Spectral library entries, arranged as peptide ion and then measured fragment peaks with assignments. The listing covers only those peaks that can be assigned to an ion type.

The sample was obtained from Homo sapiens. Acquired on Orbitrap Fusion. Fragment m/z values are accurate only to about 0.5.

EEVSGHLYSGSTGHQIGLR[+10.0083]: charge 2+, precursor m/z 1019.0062
185.1 205 = y1
259.0 144 = b2
355.2 171 = y3
596.3 156 = y5
611.2 207 = a6
621.2 168 = b6-H2O
639.3 370 = b6
640.2 163 = b6 iso1
724.3 133 = a7
734.3 142 = b7-H2O
752.3 344 = b7
753.3 157 = b7 iso1
768.5 340 = y14++
790.5 178 = y7
840.5 274 = y16++
890.2 237 = y17++
891.4 185 = y8
897.5 165 = b8-H2O
898.4 292 = b8-NH3
954.4 242 = y18++
984.4 134 = b9-H2O
1010.1 894 = parent-H2O++
1035.5 396 = y10
1036.4 163 = y10 iso1
1122.5 667 = y11
1123.5 377 = y11 iso1
1285.6 1000 = y12
1286.6 643 = y12 iso1
1398.7 661 = y13
1399.7 259 = y13 iso1
Certainty: firm

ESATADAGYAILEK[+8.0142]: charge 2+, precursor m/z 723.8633
136.0 296 = imm(Y)
137.1 359 = y1-H2O
155.1 797 = y1
189.1 245 = a2
199.0 613 = b2-H2O
217.1 264 = b2
260.1 207 = a3
266.1 299 = y2-H2O
270.1 482 = b3-H2O
284.1 367 = y2
288.1 430 = b3
371.1 504 = b4-H2O
397.2 831 = y3
398.1 218 = y3 iso1
442.1 245 = b5-H2O
460.2 211 = b5
510.3 491 = y4
581.3 438 = y5
801.4 749 = y7
802.4 357 = y7 iso1
872.4 725 = y8
873.5 280 = y8 iso1
987.5 1000 = y9
988.4 572 = y9 iso1
1058.5 788 = y10
1059.5 490 = y10 iso1
1159.5 356 = y11
1160.6 220 = y11 iso1
Certainty: firm

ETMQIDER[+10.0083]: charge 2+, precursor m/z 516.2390
104.1 574 = imm(M)
167.1 97 = y1-H2O
185.1 516 = y1
203.1 149 = a2
213.1 188 = b2-H2O
231.0 98 = b2
296.1 131 = y2-H2O
314.2 1000 = y2
344.1 116 = b3-H2O
429.2 312 = y3
430.1 78 = y3 iso1
542.3 341 = y4
543.2 101 = y4 iso1
652.3 196 = y5-H2O
670.3 532 = y5
671.3 222 = y5 iso1
718.3 88 = b6
801.3 306 = y6
802.4 118 = y6 iso1
Certainty: firm